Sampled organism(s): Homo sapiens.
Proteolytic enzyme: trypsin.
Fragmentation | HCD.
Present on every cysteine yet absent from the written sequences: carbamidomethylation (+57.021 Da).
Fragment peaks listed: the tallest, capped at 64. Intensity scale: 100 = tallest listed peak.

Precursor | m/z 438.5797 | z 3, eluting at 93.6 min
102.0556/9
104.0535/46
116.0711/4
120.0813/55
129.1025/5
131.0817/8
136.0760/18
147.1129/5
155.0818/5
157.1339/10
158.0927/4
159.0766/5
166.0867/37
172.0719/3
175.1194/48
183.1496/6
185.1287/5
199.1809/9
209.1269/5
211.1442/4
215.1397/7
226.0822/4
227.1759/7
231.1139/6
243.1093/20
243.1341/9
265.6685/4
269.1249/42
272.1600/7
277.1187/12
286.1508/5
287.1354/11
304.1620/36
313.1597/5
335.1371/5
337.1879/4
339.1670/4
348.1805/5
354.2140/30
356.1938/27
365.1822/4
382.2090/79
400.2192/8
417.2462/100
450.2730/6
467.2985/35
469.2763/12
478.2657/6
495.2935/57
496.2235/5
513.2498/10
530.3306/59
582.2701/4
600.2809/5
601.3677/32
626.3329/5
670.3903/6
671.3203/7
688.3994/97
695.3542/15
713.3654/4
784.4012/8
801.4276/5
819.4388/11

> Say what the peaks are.
imm. E at 102.0556; imm. M at 104.0535; int SA-CO at 131.0817; int PG at 155.0818; int AL-CO at 157.1339; y1-NH3+ at 158.0927; int SA at 159.0766; int GN at 172.0719; y1+ at 175.1194; a2+ at 183.1496; int AL at 185.1287; int LL-CO at 199.1809; y3++ at 209.1269; b2+ at 211.1442; int LE-CO at 215.1397; int LL at 227.1759; int LE at 243.1341; y4++ at 265.6685; int PGN at 269.1249; int SAL at 272.1600; y2-H2O+ at 286.1508; y2-NH3+ at 287.1354; y2+ at 304.1620; a4+ at 354.2140; b4-NH3+ at 365.1822; b4+ at 382.2090; y3-NH3+ at 400.2192; y3+ at 417.2462; a5+ at 467.2985; b5-NH3+ at 478.2657; b5+ at 495.2935; int PGNIM at 513.2498; y4+ at 530.3306; int PGNIMS at 600.2809; y5+ at 601.3677; b6+ at 626.3329; y6-H2O+ at 670.3903; y6+ at 688.3994; b7-H2O+ at 695.3542; b7+ at 713.3654; b8+ at 784.4012; y7-H2O+ at 801.4276; y7+ at 819.4388

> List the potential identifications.
IPGNIMSALLER - 99%

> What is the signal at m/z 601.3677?
m/z 601.3677 represents y5+, namely the last 5 residues (ALLER), charge 1+.

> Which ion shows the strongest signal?
The annotation at m/z 417.2462 is y3+, which stands for the last 3 residues (LER), charge 1+.

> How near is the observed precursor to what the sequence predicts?
From the calculated m/z, 438.5797, an error of 0.0 ppm follows.